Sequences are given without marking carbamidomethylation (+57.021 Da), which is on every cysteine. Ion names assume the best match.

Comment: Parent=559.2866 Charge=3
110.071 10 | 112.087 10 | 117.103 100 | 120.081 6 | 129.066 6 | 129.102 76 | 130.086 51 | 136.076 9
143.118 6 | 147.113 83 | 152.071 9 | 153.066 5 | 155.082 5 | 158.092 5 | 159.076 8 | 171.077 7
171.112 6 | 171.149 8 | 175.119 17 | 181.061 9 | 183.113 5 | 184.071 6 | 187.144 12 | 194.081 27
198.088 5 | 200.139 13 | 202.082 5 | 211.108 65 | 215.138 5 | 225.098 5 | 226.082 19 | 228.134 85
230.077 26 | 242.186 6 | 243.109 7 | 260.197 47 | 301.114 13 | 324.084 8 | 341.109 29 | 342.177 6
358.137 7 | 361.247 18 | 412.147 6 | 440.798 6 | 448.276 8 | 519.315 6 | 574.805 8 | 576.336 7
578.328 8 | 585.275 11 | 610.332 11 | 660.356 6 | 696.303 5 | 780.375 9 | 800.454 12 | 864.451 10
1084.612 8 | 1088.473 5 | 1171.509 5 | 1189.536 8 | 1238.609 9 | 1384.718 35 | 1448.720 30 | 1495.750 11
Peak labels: 228.13 b2, 147.11 y1, 129.10 y1-18, 211.11 b2-17, 130.09 y1-17, 260.20 y2, 1384.72 y14-64, 1448.72 y14, 230.08 int ND, 361.25 y3, 301.11 int NDA, 200.14 a2, 800.45 y8-64, 187.14 int TL-28, 610.33 y12^2, 112.09 immonium R-17, 864.45 y8, 780.38 y15-17^2, 448.28 y4, 578.33 y12-64^2, 1084.61 y11-64, 574.81 y11^2, 159.08 int AS, 358.14 int QND, 243.11 int QN, 519.32 y5, 242.19 y2-18, 342.18 b3, 129.07 int AG, 215.14 int TL, 202.08 int ND-28
Peptide call: VQNDAGARPTM(+15.99)ASTLK (0.99)
Modified residues: oxidation on M11 | Monoisotopic mass: 1674.8359 Da | Error: +1.2 ppm | Backbone bonds with an ion: 10 of 15 | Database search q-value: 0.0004 | Species: Synechococcus elongatus

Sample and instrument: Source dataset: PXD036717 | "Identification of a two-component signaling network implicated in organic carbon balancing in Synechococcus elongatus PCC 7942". organism=Synechococcus elongatus PCC 7942 = FACHB-805. Enzymatic digestion was performed using trypsin. Instrument: Q Exactive. Note that fragments of known charge are reported as if singly charged.